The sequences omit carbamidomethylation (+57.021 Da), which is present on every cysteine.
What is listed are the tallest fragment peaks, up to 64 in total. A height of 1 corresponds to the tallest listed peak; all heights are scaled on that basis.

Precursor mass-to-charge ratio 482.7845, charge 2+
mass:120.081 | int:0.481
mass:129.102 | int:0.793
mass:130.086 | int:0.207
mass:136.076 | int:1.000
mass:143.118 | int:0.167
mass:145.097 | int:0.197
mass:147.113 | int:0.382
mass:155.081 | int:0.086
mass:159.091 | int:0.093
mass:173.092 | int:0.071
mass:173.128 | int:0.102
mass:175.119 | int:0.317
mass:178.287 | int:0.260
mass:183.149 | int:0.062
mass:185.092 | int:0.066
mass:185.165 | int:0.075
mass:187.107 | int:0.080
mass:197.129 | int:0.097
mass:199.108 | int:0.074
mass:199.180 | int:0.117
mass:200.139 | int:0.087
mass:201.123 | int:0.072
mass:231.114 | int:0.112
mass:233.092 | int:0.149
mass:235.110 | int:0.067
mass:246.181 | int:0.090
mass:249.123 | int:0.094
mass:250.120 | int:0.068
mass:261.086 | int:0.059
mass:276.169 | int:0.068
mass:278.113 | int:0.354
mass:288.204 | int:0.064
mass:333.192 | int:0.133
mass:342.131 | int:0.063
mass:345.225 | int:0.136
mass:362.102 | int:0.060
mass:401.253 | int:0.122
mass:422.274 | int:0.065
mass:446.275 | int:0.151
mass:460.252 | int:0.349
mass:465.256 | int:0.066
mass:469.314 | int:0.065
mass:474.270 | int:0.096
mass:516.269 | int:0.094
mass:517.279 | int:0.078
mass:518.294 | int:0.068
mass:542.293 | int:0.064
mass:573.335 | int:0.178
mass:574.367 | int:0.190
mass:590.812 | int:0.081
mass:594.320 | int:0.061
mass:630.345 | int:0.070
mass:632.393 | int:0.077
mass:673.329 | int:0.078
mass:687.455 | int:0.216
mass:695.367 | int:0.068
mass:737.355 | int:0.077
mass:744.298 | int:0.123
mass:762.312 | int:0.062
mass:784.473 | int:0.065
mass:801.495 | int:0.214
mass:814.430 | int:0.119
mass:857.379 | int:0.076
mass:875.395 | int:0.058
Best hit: YNIKLWK
Confidence: high, 99%
Also possible: n/a
Elemental formula: C48H73N11O10
Calculated mass: 963.5542 Da
Bonds covered: 6 of 6
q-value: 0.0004
Observed mass: 963.554 Da
Peak assignments: 147.11 y1; 333.19 y2; 446.28 y3; 574.37 y4; 687.46 y5; 801.50 y6; 401.25 y6^2; 278.11 b2; 129.10 y1-H2O; 130.09 y1-NH3; 784.47 y6-NH3; 261.09 b2-NH3; 250.12 a2; 474.27 parent-NH3^2; 469.31 int(NIKL); 136.08 imm. Y; 159.09 imm. W
Apparently also in the isolation window: EMDRETLIDVAR (3+, m/z 483.25): 175.12 y1; 345.23 y3; 460.25 y4; 573.34 y5; 762.31 b6; 875.40 b7

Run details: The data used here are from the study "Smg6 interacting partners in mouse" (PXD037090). Material from Mus musculus was analysed. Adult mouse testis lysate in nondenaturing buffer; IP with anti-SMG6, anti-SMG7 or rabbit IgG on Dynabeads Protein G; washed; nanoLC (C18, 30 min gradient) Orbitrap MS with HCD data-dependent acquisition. Protein cleavage by trypsin. Which instrument and fragmentation? LTQ Orbitrap Elite and HCD.